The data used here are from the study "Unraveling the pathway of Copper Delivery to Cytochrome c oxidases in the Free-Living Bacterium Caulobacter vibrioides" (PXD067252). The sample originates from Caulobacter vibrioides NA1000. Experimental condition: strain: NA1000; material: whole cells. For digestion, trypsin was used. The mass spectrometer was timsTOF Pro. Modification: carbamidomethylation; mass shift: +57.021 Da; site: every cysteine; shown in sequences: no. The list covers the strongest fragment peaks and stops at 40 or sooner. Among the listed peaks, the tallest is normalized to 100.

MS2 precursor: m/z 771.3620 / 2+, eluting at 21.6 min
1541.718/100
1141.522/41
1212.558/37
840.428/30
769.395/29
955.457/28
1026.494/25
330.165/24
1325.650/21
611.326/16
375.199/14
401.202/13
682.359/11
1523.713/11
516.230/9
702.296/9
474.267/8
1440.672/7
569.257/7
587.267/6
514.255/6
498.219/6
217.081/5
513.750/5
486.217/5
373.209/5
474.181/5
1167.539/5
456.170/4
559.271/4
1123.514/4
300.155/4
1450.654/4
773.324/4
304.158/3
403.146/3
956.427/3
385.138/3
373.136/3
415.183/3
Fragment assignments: 217.081 -> b2; 300.155 -> int. DIA; 304.158 -> y2; 330.165 -> b3; 373.136 -> int. ADAD; 373.209 -> a4; 375.199 -> y3; 401.202 -> b4; 415.183 -> int. DIAD; 474.267 -> y4; 498.219 -> b5-H2O; 513.750 -> y10^2; 514.255 -> y10^2+i; 516.230 -> b5; 559.271 -> a6; 569.257 -> b6-H2O; 587.267 -> b6; 611.326 -> y5; 682.359 -> y6; 702.296 -> b7; 769.395 -> y7; 773.324 -> b8; 840.428 -> y8; 955.457 -> y9; 1026.494 -> y10; 1123.514 -> y11-H2O; 1141.522 -> y11; 1212.558 -> y12; 1325.650 -> y13; 1440.672 -> y14; 1541.718 -> precursor
Suggested sequence: TDIADADASAHVAER
Confidence: high
Alternative assignments: none
Monoisotopic mass: 1540.7118 Da
Bonds covered: 13 of 14
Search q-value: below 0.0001
Source protein: tRNA modification GTPase MnmE (mnmE, B8GW34)
Organism: Caulobacter vibrioides
Order not shown by the fragments: E14-R15